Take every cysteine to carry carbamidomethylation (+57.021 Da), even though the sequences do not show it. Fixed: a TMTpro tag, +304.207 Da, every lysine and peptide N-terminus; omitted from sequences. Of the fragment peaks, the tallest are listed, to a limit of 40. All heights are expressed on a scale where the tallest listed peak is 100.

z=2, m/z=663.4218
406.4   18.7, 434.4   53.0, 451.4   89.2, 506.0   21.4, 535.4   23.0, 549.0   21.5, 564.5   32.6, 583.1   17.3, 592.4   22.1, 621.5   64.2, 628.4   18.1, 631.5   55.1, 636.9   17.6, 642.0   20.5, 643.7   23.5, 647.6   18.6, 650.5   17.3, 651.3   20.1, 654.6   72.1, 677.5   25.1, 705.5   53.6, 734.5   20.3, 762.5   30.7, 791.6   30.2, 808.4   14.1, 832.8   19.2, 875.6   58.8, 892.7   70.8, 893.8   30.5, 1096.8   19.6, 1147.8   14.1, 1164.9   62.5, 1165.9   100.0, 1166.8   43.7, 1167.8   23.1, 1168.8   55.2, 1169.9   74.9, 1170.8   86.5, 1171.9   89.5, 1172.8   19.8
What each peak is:
406.4 a1+
434.4 b1+
451.4 y1+
535.4 b2+
564.5 y2+
592.4 b3+
621.5 y3+
654.6 prec-H2O++
705.5 b4+
734.5 y4+
762.5 b5+
791.6 y5+
875.6 b6+
892.7 y6+
893.8 y6+ isotope
Best hit: ETGLGLK
Posterior probability: 0.99
PTMs: only the fixed ones
Monoisotopic mass: 1324.8211 Da
Mass error: +6.0 ppm
Explained intensity: 43%
Cleavages seen: 6 of 6
From protein: Syntaxin-binding protein 4 (STXBP4, Q6ZWJ1)
Residues: 28-34
Measured neutral mass: 1324.829 Da
Order not shown by the fragments: none

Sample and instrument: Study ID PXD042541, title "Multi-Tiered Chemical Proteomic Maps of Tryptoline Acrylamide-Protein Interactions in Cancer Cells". Organism: Homo sapiens. Human cancer cells treated with alkynylated stereoprobes; labelled proteins enriched and analysed by multiplexed chemoproteomic LC-MS/MS on Orbitrap Fusion/Eclipse. Conditions of this sample: strain: Ramos; material: cells. The proteins were cleaved with trypsin. Frag. method: CID. Expect fragment mass errors of up to 0.5 m/z.